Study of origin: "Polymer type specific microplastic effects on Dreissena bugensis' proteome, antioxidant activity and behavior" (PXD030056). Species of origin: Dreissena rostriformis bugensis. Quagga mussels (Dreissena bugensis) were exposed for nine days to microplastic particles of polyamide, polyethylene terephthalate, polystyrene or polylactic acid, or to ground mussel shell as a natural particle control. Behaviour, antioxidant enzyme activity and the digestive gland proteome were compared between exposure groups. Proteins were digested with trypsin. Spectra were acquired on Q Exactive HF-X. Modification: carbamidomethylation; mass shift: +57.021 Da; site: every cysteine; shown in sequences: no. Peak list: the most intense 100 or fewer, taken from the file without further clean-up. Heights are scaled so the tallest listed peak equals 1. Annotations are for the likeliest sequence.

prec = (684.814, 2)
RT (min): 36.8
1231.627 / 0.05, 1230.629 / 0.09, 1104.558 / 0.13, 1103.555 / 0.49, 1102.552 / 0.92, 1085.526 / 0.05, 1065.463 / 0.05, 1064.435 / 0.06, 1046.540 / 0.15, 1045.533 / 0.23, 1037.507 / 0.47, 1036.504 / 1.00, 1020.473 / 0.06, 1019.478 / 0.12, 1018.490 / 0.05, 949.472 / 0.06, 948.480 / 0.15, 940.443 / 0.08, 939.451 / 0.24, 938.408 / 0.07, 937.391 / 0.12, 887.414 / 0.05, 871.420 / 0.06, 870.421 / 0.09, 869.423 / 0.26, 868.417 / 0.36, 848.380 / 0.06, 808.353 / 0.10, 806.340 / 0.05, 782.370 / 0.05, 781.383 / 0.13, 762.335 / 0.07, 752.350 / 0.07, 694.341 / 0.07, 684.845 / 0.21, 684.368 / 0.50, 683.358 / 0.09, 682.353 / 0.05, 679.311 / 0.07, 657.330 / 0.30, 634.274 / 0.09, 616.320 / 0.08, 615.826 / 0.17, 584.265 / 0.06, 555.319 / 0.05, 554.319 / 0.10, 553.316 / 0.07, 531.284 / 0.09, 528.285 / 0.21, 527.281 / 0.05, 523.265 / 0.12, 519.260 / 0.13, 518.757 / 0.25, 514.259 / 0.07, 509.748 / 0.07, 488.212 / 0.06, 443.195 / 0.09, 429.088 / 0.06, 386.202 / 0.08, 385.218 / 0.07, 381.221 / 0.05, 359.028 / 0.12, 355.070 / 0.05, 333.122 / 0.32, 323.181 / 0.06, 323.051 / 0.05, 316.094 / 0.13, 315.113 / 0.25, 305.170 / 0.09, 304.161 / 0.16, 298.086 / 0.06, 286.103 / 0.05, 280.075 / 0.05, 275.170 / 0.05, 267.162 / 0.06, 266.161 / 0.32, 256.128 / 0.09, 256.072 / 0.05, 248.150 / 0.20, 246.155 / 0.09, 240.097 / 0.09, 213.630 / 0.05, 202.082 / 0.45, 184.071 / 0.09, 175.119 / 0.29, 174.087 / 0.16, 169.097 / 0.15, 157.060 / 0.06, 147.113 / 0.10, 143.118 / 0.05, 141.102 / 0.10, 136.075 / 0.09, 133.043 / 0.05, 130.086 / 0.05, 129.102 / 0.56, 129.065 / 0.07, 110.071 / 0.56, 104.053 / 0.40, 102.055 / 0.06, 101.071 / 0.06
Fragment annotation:
147.113  y1 +K
275.170  y2 +Q
531.284  y4 +QQ
781.383  y6 +SY
868.417  y7 +S
939.451  y8 +A
1036.504  y9 +P
518.757  y9^2+
202.082  b2 +NS
333.122  b3 +M
129.102  y1-H2O
130.086  y1-NH3
385.218  y3-H2O
386.202  y3-NH3
514.259  y4-NH3
1018.490  y9-H2O
1019.478  y9-NH3
509.748  y9-H2O^2+
184.071  b2-H2O
315.113  b3-H2O
316.094  b3-NH3
174.087  a2
256.128  PAS internal
101.071  immonium Q
104.053  immonium M
136.075  immonium Y
519.260  y9^2+ isotope
869.423  y7 isotope
870.421  y7 2nd isotope
871.420  y7 3rd isotope
1020.473  y9-NH3 isotope
1037.507  y9 isotope
Peptide candidates:
1. NSMPASSYQQQK [0.99]
Mods: none
Bond coverage: 8 of 11
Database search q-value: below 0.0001
Measured neutral mass: 1367.613 Da
Order taken from the database: N1-S2, S7-Y8